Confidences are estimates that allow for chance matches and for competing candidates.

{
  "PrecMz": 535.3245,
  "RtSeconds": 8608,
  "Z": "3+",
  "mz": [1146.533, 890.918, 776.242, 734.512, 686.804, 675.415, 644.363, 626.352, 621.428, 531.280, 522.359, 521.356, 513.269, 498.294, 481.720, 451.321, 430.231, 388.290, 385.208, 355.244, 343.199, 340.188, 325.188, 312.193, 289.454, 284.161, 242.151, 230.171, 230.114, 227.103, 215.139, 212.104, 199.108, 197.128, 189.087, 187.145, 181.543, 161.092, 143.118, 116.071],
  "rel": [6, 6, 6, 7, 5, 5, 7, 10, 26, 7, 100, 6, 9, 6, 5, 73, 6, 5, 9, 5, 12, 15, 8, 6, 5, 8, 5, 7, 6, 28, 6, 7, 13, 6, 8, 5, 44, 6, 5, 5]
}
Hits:
1. STLQTLPEIVAK[TMTpro] (secure)
PTMs: a TMTpro tag on K12 | Elemental formula: C66[13C]7H127N15[15N]2O22 | Bonds covered: 8 of 11 | From protein: Mitochondrial proton/calcium exchanger protein (Letm1, Q9Z2I0) | Protein positions: 434-445 | Taxon: Mus musculus | Neutral mass: 1602.952 Da | Order taken from the database: S1-T2, L3-Q4, P7-E8
Peaks accounted for:
- y2, 522.359
- y1, 451.321
- internal PE, 227.103
- y3, 621.428
- internal LPE, 340.188
- internal PE-CO, 199.108
- internal TLQ, 343.199
- b6-H2O, 626.352
- b5-H2O, 513.269
- internal TLQ-H2O, 325.188
- b3-H2O, 284.161
- b2, 189.087
- b6, 644.363
- y4, 734.512
- b5, 531.280
- internal QT-H2O, 212.104
- internal TLP, 312.193
- a2, 161.092
- internal TL, 215.139
- internal QT, 230.114
- b4, 430.231
- internal TL-H2O, 197.128
- internal TL-CO, 187.145
- internal LQ, 242.151

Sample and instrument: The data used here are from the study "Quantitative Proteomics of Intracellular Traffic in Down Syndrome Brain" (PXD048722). Sample from Mus musculus. The sample: strain: Ts65Dn x B6C3F1 offspring; material: cerebral cortex synaptic fraction; extract: Triton-insoluble synaptic fraction. Digestion: trypsin. Instrument used: Orbitrap Fusion.